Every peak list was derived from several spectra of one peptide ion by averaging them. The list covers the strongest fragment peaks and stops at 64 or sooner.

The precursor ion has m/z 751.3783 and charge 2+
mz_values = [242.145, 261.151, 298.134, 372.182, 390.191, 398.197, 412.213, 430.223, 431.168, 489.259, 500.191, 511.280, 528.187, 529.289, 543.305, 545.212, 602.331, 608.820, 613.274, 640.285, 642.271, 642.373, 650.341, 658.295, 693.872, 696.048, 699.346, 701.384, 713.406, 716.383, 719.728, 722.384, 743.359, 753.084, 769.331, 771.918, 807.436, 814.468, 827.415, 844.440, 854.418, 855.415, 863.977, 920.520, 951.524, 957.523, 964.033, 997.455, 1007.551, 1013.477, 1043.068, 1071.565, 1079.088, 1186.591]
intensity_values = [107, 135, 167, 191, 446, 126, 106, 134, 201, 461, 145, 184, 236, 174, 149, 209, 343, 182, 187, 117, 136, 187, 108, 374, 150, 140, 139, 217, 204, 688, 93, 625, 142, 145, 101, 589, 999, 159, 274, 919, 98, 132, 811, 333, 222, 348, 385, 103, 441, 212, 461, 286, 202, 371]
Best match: DSLDNLQNLVENK 99%
Elemental formula: C62H104N18O25 | Calculated monoisotopic mass: 1500.7420 Da | Explained intensity: 40% | Bonds covered: 9 of 12
Annotated peaks: 242.145 = int LQ, 261.151 = y2, 298.134 = b3-H2O, 372.182 = y3-H2O, 390.191 = y3, 431.168 = b4, 489.259 = y4, 528.187 = b5-NH3, 545.212 = b5, 640.285 = b6-H2O, 650.341 = y11^2, 658.295 = b6, 716.383 = y6, 769.331 = b7-NH3, 827.415 = y7-NH3, 844.440 = y7, 957.523 = y8, 1013.477 = b9, 1071.565 = y9, 1186.591 = y10

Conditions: Sample species: Zea mays. The fragments were produced by CID.